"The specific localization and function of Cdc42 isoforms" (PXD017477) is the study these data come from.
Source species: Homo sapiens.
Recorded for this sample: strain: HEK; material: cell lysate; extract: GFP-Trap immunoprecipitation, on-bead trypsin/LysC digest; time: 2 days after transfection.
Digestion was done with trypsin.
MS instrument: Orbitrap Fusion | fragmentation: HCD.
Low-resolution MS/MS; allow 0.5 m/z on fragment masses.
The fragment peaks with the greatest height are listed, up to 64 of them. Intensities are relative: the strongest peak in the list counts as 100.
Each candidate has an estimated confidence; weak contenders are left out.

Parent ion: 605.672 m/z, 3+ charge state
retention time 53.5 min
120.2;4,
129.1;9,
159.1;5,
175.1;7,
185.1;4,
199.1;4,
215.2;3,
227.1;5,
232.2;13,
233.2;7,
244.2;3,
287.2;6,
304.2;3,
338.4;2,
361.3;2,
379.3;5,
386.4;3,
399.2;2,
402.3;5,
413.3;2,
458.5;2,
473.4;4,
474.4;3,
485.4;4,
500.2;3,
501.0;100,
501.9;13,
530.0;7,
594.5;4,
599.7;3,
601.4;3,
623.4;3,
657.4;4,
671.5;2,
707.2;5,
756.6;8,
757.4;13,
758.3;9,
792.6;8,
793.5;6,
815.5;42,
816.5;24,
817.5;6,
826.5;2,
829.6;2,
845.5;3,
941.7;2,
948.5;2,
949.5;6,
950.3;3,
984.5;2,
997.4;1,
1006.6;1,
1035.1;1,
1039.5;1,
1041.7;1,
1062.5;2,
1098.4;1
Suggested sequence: FRVVVVDSRPWLEGR
Confidence: secure
Next best: none in contention
PTMs: none
Molecular formula: C83H131N25O21
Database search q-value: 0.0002
Protein's organism: Homo sapiens
Peak annotations: [(159.1, "immonium W"), (175.1, "y1"), (215.2, "y2-NH3"), (232.2, "y2"), (287.2, "b2-NH3"), (304.2, "b2"), (379.3, "y6^2+"), (485.4, "b4-NH3"), (501.0, "y8^2+"), (530.0, "b9^2+"), (601.4, "b5"), (657.4, "y11^2+"), (671.5, "b11^2+"), (756.6, "y13^2+"), (757.4, "y6"), (792.6, "b13^2+"), (815.5, "b7"), (816.5, "b7 isotope")]